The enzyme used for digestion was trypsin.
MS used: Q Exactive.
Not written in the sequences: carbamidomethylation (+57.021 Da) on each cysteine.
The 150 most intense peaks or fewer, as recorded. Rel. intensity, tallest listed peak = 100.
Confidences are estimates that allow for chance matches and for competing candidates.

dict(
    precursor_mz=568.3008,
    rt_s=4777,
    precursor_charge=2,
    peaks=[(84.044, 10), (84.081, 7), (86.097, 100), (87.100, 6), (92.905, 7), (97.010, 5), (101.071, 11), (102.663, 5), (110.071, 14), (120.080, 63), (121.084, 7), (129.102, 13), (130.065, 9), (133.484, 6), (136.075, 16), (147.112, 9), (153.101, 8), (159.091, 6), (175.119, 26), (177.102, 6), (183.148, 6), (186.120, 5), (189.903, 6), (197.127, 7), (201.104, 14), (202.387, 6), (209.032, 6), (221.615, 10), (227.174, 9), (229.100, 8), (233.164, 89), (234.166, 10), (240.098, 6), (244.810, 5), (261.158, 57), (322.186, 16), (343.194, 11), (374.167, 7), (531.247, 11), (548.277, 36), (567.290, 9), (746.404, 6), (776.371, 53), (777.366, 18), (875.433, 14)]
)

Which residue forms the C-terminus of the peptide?
R = arginine.

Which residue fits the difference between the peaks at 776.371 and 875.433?
The gap equals 99.062 and corresponds to valine (V), which has a residue mass of 99.068.

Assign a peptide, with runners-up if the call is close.
1) FIVPMPEFR, 0.99

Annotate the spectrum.
86.10 = imm. L/I, 233.16 = a2, 120.08 = imm. F, 261.16 = b2, 776.37 = y6, 548.28 = y4, 175.12 = y1, 322.19 = y2, 201.10 = internal PM-CO, 875.43 = y7, 531.25 = y4-NH3, 84.04 = imm. E-H2O, 234.17 = a2 13C, 229.10 = internal PM, 374.17 = internal PEF, 121.08 = imm. F 13C, 197.13 = internal VP, 87.10 = imm. L/I 13C

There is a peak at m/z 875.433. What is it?
The m/z 875.433 peak is y7, meaning the last 7 residues (VPMPEFR), charge 1+.